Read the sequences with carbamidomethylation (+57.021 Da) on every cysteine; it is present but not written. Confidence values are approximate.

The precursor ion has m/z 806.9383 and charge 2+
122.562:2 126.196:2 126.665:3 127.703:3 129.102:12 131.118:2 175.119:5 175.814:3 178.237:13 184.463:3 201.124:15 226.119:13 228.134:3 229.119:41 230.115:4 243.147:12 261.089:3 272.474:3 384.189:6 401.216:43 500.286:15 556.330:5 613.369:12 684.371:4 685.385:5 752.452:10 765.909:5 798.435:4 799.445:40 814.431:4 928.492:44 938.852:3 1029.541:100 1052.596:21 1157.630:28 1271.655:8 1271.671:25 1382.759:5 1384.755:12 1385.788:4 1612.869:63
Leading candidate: VEINKTEWIVPER
Conf.: 99%
Molecular formula: C73H117N19O22; Matched intensity: 79%; Bonds covered: 10 of 12; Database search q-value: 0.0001; Precursor neutral mass: 1611.862 Da
Fragment ions: 1029.541 [y8], 1612.869 [precursor], 928.492 [y7], 401.216 [y3], 229.119 [b2], 799.445 [y6], 1157.630 [y9], 1271.671 [y10], 500.286 [y4], 201.124 [a2], 613.369 [y5], 1384.755 [y11], 243.147 [internal-NK], 384.189 [y3-NH3], 175.119 [y1], 685.385 [b6], 814.431 [b7], 798.435 [precursor-NH3++], 684.371 [y11-NH3++], 228.134 [internal-IN]

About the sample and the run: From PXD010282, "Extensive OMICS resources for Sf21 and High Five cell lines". Species in the dataset: Spodoptera frugiperda and Trichoplusia ni. Recorded for this sample: strain: High Five; material: cells; extract: tryptic peptides, high pH reversed-phase prefractionated; method: MaxQuant Andromeda peak list, HCD FTMS. Peptides were generated by digestion with trypsin. Note that fragments of known charge are reported as if singly charged.